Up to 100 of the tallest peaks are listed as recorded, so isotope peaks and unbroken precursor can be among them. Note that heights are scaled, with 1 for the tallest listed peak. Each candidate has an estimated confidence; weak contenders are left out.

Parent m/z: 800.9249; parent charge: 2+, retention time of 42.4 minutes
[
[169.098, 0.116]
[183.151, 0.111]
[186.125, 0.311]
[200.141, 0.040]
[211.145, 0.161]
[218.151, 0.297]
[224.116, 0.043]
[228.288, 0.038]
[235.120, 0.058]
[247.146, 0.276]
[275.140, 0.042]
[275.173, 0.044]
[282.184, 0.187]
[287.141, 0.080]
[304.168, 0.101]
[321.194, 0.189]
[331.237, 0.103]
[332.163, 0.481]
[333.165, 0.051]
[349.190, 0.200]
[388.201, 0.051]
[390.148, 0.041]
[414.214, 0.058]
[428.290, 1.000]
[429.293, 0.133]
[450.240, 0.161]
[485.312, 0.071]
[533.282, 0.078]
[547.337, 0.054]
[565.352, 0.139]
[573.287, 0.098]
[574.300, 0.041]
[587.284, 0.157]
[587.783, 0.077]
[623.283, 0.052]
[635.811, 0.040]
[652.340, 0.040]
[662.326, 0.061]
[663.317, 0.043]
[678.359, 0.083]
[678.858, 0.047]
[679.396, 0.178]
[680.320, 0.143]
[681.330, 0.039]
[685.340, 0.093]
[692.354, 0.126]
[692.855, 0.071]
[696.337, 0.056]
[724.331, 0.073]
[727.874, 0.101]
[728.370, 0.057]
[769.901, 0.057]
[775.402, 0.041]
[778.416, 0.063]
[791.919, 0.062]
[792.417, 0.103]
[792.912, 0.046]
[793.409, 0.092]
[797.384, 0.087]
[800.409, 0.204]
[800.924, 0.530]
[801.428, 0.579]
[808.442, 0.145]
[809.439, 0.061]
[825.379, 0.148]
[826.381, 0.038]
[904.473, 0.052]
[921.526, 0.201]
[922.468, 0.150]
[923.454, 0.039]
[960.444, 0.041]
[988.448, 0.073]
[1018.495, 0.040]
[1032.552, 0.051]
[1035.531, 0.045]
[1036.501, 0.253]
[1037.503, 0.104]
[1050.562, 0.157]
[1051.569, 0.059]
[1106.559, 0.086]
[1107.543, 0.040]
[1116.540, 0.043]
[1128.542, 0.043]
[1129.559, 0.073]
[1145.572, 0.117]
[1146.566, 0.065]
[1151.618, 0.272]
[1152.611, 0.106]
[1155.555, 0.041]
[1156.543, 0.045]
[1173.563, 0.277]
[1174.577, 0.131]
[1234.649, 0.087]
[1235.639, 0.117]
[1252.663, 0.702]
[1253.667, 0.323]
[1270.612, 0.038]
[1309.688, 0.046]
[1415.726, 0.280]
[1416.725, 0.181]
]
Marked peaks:
- y2+ +AK, 218.151
- y3+ +L, 331.237
- y4+ +P, 428.290
- y5+ +H, 565.352
- y6+ +N, 679.396
- y7+ +E, 808.442
- y8+ +L, 921.526
- y9+ +E, 1050.562
- y10+ +T, 1151.618
- y11+ +T, 1252.663
- y12+ +Y, 1415.726
- b1+ +[Carbamidomethyl]-K, 186.125
- b2+ +Y, 349.190
- b3+ +T, 450.240
- b6+ +TEL, 793.409
- b7+ +E, 922.468
- b8+ +N, 1036.501
- b9+ +H, 1173.563
- b9++, 587.284
- b10+ +P, 1270.612
- b10++, 635.811
- b11++ +L, 692.354
- b12++ +A, 727.874
- y2-H2O+, 200.141
- y9-H2O+, 1032.552
- y11-H2O+, 1234.649
- y11-NH3+, 1235.639
- b2-NH3+, 332.163
- b4-H2O+, 533.282
- b5-H2O+, 662.326
- b6-H2O+, 775.402
- b6-H2O++, 388.201
- b8-H2O+, 1018.495
- b9-H2O+, 1155.555
- b9-NH3+, 1156.543
- a2+, 321.194
- a9+, 1145.572
- parent-H2O++, 791.919
- parent-NH3++, 792.417
- parent++, 800.924
- PL-CO internal, 183.151
- PL internal, 211.145
- HP internal, 235.120
- PLA internal, 282.184
- b2-NH3+ iso1, 333.165
- y4+ iso1, 429.293
- b9++ iso1, 587.783
- b11++ iso1, 692.855
- b12++ iso1, 728.370
- parent-NH3++ iso1, 792.912
- parent++ iso1, 801.428
- y7+ iso1, 809.439
- b8+ iso1, 1037.503
- y9+ iso1, 1051.569
- a9+ iso1, 1146.566
- y10+ iso1, 1152.611
- y11+ iso1, 1253.667
- y12+ iso1, 1416.725
Plausible peptides:
1. [Carbamidomethyl]-KYTTELENHPLAK (55%)
2. K[Carbamidomethyl]YTTELENHPLAK (20%)
3. another sequence or form (25%)

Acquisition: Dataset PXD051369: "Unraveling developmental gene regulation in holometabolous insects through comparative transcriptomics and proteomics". Organism(s): Bombyx mori. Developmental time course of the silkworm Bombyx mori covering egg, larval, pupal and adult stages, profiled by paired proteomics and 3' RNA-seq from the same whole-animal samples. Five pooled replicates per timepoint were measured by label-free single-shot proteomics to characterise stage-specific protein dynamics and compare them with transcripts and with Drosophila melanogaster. Conditions of this sample: material: whole animal; time: egg, freshly laid (white); stage: egg. The sample was digested using trypsin. Data were collected with HCD fragmentation on Orbitrap Exploris 480.